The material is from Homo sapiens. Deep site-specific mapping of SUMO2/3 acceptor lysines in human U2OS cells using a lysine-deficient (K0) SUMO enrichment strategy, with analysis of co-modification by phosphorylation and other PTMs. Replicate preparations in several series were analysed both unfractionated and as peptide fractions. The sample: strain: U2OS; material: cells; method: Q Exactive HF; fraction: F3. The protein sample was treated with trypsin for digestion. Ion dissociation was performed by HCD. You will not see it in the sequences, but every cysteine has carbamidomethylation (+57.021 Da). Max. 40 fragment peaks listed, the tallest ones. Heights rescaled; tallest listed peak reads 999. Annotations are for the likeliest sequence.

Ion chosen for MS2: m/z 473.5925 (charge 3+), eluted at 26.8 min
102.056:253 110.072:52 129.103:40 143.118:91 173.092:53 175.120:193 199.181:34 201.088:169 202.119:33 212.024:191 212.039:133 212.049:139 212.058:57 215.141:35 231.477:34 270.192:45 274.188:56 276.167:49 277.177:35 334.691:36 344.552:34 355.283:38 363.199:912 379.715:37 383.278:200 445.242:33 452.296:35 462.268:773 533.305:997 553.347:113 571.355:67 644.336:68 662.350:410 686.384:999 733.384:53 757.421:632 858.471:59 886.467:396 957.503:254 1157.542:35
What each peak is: 175.120 is y_1+, 276.167 is y_2+, 363.199 is y_3+, 462.268 is y_4+, 533.305 is y_5+, 662.350 is y_6+, 733.384 is y_7+, 270.192 is b_2+, 383.278 is b_3+, 571.355 is b_5+, 686.384 is b_6+, 757.421 is b_7+, 886.467 is b_8+, 957.503 is b_9+, 445.242 is y_4-NH3+, 644.336 is y_6-H2O+, 452.296 is b_4-H2O+, 553.347 is b_5-H2O+, 277.177 is b_5-H2O++, 334.691 is b_6-H2O++, 355.283 is a_3+, 858.471 is a_8+, 173.092 is internal AE-CO, 201.088 is internal AE, 102.056 is immonium E
Likeliest peptide: RLLSTDAEAVSTR (confidence 99%)
Formula: C58H103N19O22
Error: +2.2 ppm
Explained intensity: 87%
Protein match: Transcription initiation factor TFIID subunit 7 (TAF7, Q15545)
Position in protein: 168-180
Protein's organism: Homo sapiens
Measured neutral mass: 1417.756 Da
Residues whose order the peaks leave open: R1-L2, S4-T5